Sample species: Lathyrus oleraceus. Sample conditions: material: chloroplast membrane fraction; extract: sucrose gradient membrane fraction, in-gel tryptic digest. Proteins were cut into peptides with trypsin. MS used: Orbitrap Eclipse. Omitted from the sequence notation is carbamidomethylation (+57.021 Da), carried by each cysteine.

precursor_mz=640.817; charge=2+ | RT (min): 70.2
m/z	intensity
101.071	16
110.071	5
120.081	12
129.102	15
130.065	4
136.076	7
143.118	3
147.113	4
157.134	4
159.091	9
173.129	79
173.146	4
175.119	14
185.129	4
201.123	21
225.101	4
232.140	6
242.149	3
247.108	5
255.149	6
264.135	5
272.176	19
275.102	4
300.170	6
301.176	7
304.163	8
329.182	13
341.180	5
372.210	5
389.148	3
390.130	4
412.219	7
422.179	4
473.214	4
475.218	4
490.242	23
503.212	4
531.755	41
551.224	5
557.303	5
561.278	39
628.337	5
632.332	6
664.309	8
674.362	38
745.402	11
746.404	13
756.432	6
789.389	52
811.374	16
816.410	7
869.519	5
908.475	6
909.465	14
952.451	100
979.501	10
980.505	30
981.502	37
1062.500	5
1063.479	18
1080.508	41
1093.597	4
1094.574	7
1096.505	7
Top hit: SLQYDLAWER (prob. 99%)
Calculated monoisotopic mass: 1279.6197 Da | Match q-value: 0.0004 | From protein: Small ribosomal subunit protein bS1c (KIW84_014467, A0A9D5BN94) | Residues: 164-173 | Species: Pisum sativum | Order taken from the database: S1-L2
Labelled peaks:
| m/z | ion |
|---|---|
| 101.071 | Imm-Q |
| 136.076 | Imm-Y |
| 157.134 | internal LA-CO |
| 159.091 | Imm-W |
| 173.129 | a2 |
| 175.119 | y1 |
| 185.129 | internal LA |
| 201.123 | b2 |
| 242.149 | internal LQ |
| 304.163 | y2 |
| 329.182 | b3 |
| 473.214 | y3-NH3 |
| 475.218 | b4-NH3 |
| 490.242 | y3 |
| 531.755 | y8-H2O 2+ |
| 561.278 | y4 |
| 674.362 | y5 |
| 789.389 | y6 |
| 952.451 | y7 |
| 1062.500 | y8-H2O |
| 1063.479 | y8-NH3 |
| 1080.508 | y8 |